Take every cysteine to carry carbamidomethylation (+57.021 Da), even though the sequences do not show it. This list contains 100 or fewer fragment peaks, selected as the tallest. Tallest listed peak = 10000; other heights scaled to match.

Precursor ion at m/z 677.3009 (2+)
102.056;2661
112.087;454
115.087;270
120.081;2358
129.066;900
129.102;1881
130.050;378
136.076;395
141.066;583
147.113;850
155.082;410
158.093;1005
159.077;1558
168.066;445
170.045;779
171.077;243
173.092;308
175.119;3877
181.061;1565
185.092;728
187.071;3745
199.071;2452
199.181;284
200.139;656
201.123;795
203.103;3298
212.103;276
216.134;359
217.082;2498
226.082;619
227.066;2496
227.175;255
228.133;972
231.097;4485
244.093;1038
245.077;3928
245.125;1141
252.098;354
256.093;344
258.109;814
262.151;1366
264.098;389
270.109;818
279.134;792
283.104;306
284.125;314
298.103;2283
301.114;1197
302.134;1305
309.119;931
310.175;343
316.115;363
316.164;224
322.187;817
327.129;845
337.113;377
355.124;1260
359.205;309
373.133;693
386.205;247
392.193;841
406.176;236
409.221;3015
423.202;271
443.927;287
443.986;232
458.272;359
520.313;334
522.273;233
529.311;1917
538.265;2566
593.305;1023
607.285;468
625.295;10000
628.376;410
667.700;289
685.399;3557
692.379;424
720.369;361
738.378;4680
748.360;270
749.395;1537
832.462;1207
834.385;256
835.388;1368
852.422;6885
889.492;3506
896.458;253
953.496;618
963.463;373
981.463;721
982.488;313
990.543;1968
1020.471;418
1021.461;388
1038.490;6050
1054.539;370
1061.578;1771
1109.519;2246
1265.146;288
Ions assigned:
175.119: y1
262.151: y2
409.221: y3
538.265: y4
625.295: y5
738.378: y6
852.422: y7
981.463: y8
1038.490: y9
1109.519: y10
245.077: b2
316.115: b3
373.133: b4
158.093: y1-NH3
245.125: y2-NH3
392.193: y3-NH3
607.285: y5-H2O
720.369: y6-H2O
835.388: y7-NH3
963.463: y8-H2O
1020.471: y9-H2O
1021.461: y9-NH3
227.066: b2-H2O
298.103: b3-H2O
355.124: b4-H2O
102.056: a1
217.082: a2
129.066: int(AG)
159.077: int(DA-CO)
187.071: int(DA)
200.139: int(NL-CO)
201.123: int(LS)
226.082: int(EN-H2O)
228.133: int(NL)
244.093: int(EN)
258.109: int(AGE)
283.104: int(GEN-H2O)
301.114: int(GEN)
112.087: Imm-R-NH3
120.081: Imm-F
Peptide call: EDAGENLSEFSR
Confidence: 99%
Elemental formula: C55H84N16O24
From protein: Peptidase S24 (FUT82_12545, A0AAE6IWX2)
Position in protein: 16-27
Precursor neutral mass: 1352.587 Da
Stretches of unproven order: E1-D2

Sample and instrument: The sample: material: cell pellet. Protease used: trypsin. Run on Q Exactive.